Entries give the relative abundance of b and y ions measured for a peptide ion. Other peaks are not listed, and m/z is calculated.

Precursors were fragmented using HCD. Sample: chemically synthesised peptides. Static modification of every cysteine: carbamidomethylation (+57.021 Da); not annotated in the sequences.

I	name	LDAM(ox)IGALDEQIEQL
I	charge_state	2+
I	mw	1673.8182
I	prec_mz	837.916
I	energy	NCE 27
| m/z | интенсивность | отнесение |
| :--- | :--- | :--- |
| 1415.672 | 228 | b13 |
| 1286.630 | 388 | b12 |
| 1228.642 | 53 | y11 |
| 1173.546 | 882 | b11 |
| 1115.558 | 151 | y10 |
| 1058.536 | 50 | y9 |
| 1045.487 | 256 | b10 |
| 987.499 | 162 | y8 |
| 916.444 | 303 | b9 |
| 874.415 | 87 | y7 |
| 801.417 | 687 | b8 |
| 688.333 | 927 | b7 |
| 630.346 | 132 | y5 |
| 617.296 | 170 | b6 |
| 560.275 | 676 | b5 |
| 502.287 | 160 | y4 |
| 447.191 | 1000 | b4 |
| 389.203 | 452 | y3 |
| 300.155 | 249 | b3 |
| 260.160 | 935 | y2 |
| 229.118 | 132 | b2 |
| 132.102 | 138 | y1 |
$$$$

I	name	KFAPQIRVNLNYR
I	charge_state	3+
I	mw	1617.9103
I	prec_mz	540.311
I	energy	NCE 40
| m/z | интенсивность | отнесение |
| :--- | :--- | :--- |
| 934.522 | 17 | y7 |
| 778.421 | 122 | y6 |
| 745.915 | 1000 | y12(2+) |
| 679.352 | 85 | y5 |
| 672.381 | 851 | y11(2+) |
| 636.862 | 704 | y10(2+) |
| 588.336 | 42 | y9(2+) |
| 565.309 | 29 | y4 |
| 524.307 | 46 | y8(2+) |
| 467.764 | 26 | y7(2+) |
| 452.225 | 46 | y3 |
| 347.208 | 35 | b3 |
| 338.182 | 32 | y2 |
| 276.171 | 30 | b2 |
| 175.119 | 243 | y1 |
$$$$

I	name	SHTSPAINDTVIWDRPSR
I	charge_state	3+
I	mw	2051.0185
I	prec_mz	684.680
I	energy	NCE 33
| m/z | интенсивность | отнесение |
| :--- | :--- | :--- |
| 1129.611 | 24 | y9 |
| 1024.469 | 47 | b10 |
| 914.471 | 480 | y16(2+) |
| 863.947 | 415 | y15(2+) |
| 820.431 | 518 | y14(2+) |
| 816.411 | 27 | y6 |
| 808.395 | 34 | b8 |
| 771.905 | 81 | y13(2+) |
| 736.386 | 37 | y12(2+) |
| 679.844 | 36 | y11(2+) |
| 622.823 | 41 | y10(2+) |
| 565.309 | 215 | y9(2+) |
| 515.305 | 239 | y4 |
| 413.178 | 61 | b4 |
| 359.204 | 96 | y3 |
| 326.146 | 148 | b3 |
| 258.156 | 142 | y4(2+) |
| 225.098 | 1000 | b2 |
| 175.119 | 130 | y1 |
$$$$

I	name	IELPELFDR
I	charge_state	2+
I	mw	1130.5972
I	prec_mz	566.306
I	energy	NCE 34
| m/z | интенсивность | отнесение |
| :--- | :--- | :--- |
| 1018.520 | 74 | y8 |
| 889.478 | 277 | y7 |
| 776.394 | 1000 | y6 |
| 679.341 | 122 | y5 |
| 582.313 | 2 | b5 |
| 550.298 | 184 | y4 |
| 453.271 | 4 | b4 |
| 445.243 | 45 | y7(2+) |
| 437.214 | 49 | y3 |
| 388.701 | 368 | y6(2+) |
| 356.218 | 28 | b3 |
| 290.146 | 16 | y2 |
| 243.134 | 732 | b2 |
| 175.119 | 138 | y1 |
$$$$

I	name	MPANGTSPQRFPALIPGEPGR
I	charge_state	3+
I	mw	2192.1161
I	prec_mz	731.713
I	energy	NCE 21
| m/z | интенсивность | отнесение |
| :--- | :--- | :--- |
| 1031.545 | 178 | y20(2+) |
| 1006.568 | 82 | y10 |
| 983.019 | 177 | y19(2+) |
| 947.500 | 220 | y18(2+) |
| 932.972 | 117 | b18(2+) |
| 890.479 | 183 | y17(2+) |
| 861.968 | 97 | y16(2+) |
| 838.478 | 72 | y8 |
| 811.444 | 94 | y15(2+) |
| 791.414 | 745 | b15(2+) |
| 767.928 | 199 | y14(2+) |
| 734.872 | 344 | b14(2+) |
| 725.394 | 145 | y7 |
| 678.330 | 138 | b13(2+) |
| 659.282 | 49 | b7 |
| 612.310 | 1000 | y6 |
| 594.285 | 172 | b11(2+) |
| 572.250 | 56 | b6 |
| 520.751 | 71 | b10(2+) |
| 503.788 | 107 | y10(2+) |
| 414.181 | 50 | b4 |
| 363.201 | 54 | y7(2+) |
| 329.193 | 128 | y3 |
| 306.659 | 275 | y6(2+) |
| 300.138 | 106 | b3 |
| 229.101 | 45 | b2 |
$$$$

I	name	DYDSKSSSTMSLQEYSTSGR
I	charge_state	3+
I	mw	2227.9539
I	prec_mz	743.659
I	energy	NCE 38
| m/z | интенсивность | отнесение |
| :--- | :--- | :--- |
| 1127.533 | 188 | y10 |
| 1040.501 | 82 | y9 |
| 971.395 | 153 | b9 |
| 927.417 | 700 | y8 |
| 799.358 | 971 | y7 |
| 783.316 | 59 | b7 |
| 696.284 | 64 | b6 |
| 670.315 | 1000 | y6 |
| 564.270 | 48 | y10(2+) |
| 507.252 | 749 | y5 |
| 481.157 | 83 | b4 |
| 420.220 | 297 | y4 |
| 394.124 | 185 | b3 |
| 319.172 | 201 | y3 |
| 279.098 | 232 | b2 |
| 232.140 | 133 | y2 |
| 175.119 | 333 | y1 |
$$$$